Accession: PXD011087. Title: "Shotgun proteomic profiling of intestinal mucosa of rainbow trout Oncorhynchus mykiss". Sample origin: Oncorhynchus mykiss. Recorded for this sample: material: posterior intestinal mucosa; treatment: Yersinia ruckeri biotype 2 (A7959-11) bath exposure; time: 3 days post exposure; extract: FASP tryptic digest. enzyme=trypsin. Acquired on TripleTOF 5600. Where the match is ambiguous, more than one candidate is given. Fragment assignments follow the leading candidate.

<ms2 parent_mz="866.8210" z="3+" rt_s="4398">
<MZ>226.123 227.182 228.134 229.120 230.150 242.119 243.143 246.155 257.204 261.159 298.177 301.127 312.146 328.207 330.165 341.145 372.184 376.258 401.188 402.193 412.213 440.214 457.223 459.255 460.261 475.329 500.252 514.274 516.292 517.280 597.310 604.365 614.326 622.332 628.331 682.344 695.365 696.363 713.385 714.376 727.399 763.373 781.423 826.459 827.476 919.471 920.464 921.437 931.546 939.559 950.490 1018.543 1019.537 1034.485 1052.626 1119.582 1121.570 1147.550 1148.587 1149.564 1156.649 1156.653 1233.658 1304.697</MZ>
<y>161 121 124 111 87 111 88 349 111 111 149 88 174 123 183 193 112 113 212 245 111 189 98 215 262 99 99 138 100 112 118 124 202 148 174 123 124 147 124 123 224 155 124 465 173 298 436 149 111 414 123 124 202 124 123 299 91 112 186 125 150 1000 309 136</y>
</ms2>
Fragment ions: y(10) at 1156.653, b(8) at 826.459, b(9) at 939.559, b(7) at 727.399, internal-ATMP at 401.188, internal-PQD at 341.145, internal-PQDV at 440.214, internal-EVT at 330.165, b(6) at 628.331, y(5) at 604.365, internal-PQDVLE at 682.344, b(10) at 1052.626, y(3) at 376.258, y(8) at 931.546, y(4) at 475.329
What it could be:
- LPTSTQVVLLSATMPQDVLEVTKK	90%
Modified residues: none
Formula: C115H200N28O37S
Precursor mass error: +2.4 ppm
Intensity explained: 33%
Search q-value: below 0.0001